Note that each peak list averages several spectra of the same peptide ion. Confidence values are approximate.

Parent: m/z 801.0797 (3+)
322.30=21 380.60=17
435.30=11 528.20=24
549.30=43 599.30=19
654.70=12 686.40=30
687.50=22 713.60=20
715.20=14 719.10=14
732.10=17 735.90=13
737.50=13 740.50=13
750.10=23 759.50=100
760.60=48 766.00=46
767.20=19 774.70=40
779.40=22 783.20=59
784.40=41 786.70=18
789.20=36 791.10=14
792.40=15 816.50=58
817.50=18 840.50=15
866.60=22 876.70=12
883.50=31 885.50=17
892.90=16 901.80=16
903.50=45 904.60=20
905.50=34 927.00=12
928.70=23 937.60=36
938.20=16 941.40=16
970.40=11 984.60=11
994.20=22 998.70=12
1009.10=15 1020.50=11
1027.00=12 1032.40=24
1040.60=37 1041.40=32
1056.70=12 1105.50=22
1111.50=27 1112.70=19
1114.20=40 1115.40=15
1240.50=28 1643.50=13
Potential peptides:
#1 TAELIANAVDLEEESGPINLFR | 99%
PTMs: none
Elemental formula: C105H169N27O37
Monoisotopic mass: 2400.2173 Da
Bonds covered: 14 of 21
Species: Schizosaccharomyces pombe
Order taken from the database: T1-L4, N7-V9, D10-L11, P17-I18
Peak assignments: y2 (322.30), y3 (435.30), b5 (528.20), y4 (549.30), b6 (599.30), b14^2 (750.10), y6 (759.50), y6+i (760.60), y7 (816.50), y7+i (817.50), b9 (883.50), y8-H2O (885.50), y16^2 (901.80), y8 (903.50), y8+i (904.60), b18^2 (927.00), y17^2 (937.60), y18^2 (994.20), y9 (1032.40), b20^2 (1040.60), b11 (1111.50), b11+i (1112.70), b21^2 (1114.20), b12 (1240.50)

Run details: The sample material stems from Schizosaccharomyces pombe. Fragmentation was carried out by CID. Fragments were measured at unit resolution, so match them within 0.5 m/z.